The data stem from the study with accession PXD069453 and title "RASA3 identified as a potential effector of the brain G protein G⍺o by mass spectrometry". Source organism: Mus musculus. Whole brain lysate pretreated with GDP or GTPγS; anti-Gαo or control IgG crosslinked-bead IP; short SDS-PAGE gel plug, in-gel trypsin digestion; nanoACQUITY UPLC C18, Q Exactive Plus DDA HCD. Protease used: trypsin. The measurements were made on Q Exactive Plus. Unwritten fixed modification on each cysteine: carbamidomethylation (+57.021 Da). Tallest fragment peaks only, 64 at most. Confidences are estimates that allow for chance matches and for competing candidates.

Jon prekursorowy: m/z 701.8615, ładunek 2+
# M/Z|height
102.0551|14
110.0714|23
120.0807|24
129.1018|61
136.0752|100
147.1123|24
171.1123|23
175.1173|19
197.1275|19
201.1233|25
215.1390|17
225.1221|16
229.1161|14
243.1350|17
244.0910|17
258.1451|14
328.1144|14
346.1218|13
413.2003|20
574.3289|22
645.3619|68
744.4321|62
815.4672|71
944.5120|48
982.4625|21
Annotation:
y1 +R 175.1173
y5 574.3289
y6 +A 645.3619
y7 +V 744.4321
y8 +A 815.4672
y9 +E 944.5120
b3 +ETD 346.1218
b3-H2O 328.1144
a1 102.0551
int(AV) 171.1123
int(DL-CO) 201.1233
int(DL) 229.1161
Proposed peptide: ETDLEAVATAVQR - near certain
Modifications: none | Molecular formula: C58H99N17O23 | Calculated mass: 1401.7100 Da | Mass error: -1.1 ppm | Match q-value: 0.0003 | Precursor neutral mass: 1401.708 Da | Stretches of unproven order: E1-D3, T9-Q12